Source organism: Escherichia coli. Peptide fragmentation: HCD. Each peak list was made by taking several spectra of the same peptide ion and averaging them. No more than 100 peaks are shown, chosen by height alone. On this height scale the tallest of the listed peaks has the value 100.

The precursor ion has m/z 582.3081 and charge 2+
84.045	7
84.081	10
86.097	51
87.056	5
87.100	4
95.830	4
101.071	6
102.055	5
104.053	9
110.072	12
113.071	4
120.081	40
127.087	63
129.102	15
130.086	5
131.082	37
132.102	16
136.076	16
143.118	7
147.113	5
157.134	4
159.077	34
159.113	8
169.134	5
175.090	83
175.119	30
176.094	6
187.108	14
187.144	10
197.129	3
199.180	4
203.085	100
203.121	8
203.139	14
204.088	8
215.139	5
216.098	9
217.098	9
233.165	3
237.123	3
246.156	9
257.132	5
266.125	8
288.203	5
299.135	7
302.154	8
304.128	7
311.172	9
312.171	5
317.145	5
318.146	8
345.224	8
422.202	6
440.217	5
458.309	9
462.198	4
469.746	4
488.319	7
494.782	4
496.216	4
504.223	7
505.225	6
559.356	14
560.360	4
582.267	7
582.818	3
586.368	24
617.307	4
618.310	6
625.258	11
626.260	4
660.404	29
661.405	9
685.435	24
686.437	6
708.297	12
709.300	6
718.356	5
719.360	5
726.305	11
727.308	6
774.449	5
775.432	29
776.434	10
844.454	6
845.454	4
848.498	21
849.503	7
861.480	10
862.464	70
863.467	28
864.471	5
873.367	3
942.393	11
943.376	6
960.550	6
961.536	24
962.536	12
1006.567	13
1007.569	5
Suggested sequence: AMVSN[Deamidated]TATVLR (prob. 0.99)
PTMs: deamidation on N5
Calculated monoisotopic mass: 1162.6016 Da
Explained intensity: 44%
Cleavages seen: 8 of 10
Peaks accounted for: y1 175.119, y2 288.203, y4 488.319, y5 559.356, y6 660.404, y7 775.432, y8 862.464, y9 961.536, b2 203.085, b3 302.154, y8-H2O 844.454, a2 175.090, int MVS 318.146, imm. L/I 86.097, imm. M 104.053, imm. L/I iso1 87.100, a2 iso1 176.094, b2 iso1 204.088, y5 iso1 560.360, y6 iso1 661.405, y7 iso1 776.434, y8-H2O iso1 845.454, y8 iso1 863.467, y8 iso2 864.471, y9 iso1 962.536